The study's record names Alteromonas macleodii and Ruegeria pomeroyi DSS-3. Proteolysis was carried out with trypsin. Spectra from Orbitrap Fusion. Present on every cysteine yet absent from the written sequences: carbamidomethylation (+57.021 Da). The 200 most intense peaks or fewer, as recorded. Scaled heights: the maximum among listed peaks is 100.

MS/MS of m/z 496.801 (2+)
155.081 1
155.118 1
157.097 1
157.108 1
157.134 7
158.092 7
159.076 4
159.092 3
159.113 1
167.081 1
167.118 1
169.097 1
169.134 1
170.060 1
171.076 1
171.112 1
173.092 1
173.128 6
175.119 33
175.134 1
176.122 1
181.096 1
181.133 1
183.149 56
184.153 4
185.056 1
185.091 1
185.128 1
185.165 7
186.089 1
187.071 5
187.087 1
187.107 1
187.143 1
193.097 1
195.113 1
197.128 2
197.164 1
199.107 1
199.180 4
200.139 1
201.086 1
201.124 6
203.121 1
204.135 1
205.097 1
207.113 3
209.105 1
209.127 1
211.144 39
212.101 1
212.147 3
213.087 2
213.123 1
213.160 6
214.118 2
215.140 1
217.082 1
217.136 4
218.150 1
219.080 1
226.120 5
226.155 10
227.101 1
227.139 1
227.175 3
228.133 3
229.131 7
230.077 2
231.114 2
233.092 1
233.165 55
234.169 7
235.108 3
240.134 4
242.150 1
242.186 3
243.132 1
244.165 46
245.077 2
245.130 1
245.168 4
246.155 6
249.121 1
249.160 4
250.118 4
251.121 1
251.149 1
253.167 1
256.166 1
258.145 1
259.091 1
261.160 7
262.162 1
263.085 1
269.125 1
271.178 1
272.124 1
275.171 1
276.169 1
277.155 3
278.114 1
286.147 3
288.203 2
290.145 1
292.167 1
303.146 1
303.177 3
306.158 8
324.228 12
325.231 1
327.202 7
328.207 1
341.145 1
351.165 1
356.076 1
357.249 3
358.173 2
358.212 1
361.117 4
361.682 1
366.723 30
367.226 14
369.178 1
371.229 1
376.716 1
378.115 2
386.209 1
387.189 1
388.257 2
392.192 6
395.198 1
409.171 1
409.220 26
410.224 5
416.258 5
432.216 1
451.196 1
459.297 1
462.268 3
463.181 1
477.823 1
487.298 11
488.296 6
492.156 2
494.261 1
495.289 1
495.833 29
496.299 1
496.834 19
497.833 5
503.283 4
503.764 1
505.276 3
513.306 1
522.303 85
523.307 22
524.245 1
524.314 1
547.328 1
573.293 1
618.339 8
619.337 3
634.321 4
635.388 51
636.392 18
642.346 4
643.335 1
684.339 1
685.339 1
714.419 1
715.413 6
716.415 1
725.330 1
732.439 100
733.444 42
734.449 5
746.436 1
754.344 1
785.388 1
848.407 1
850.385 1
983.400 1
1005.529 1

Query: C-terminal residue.
Arginine, symbol R.

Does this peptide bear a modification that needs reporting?
No modification to report.

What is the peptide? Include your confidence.
LFPLLYAR (99%)

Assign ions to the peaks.
y_6 732.439
y_4 522.303
int. PL-CO 183.149
a_2 233.165
y_5 635.388
y_6 isotope 733.444
int. PL 211.144
y_1 175.119
y_6 2+ 366.723
y_3 409.220
y_4 isotope 523.307
y_5 isotope 636.392
y_6 2+ isotope 367.226
int. PLL 324.228
b_2 261.160
a_2 isotope 234.169
y_2-NH3 229.131
y_1-NH3 158.092
y_6-NH3 715.413
y_3-NH3 392.192
y_2 246.155
y_6 2nd isotope 734.449
y_3 isotope 410.224
int. PL-CO isotope 184.153
int. LY-CO 249.160
int. LL-CO 199.180
int. FP-CO 217.136
int. LY 277.155
y_4-NH3 505.276
int. PL isotope 212.147
int. YA 235.108
int. LL 227.175
int. YA-CO 207.113
b_3 358.212
int. FP 245.130
int. PLL isotope 325.231
y_4 2nd isotope 524.314
y_1 isotope 176.122
y_6-NH3 isotope 716.415
y_1-H2O 157.108
b_2 isotope 262.162
Probable co-eluting peptide: AALKEEFGYKNDMMIPK/4 at m/z 497.00, with y_2 244.165, b_3 256.166, y_3 357.249, b_5 513.306, b_6 642.346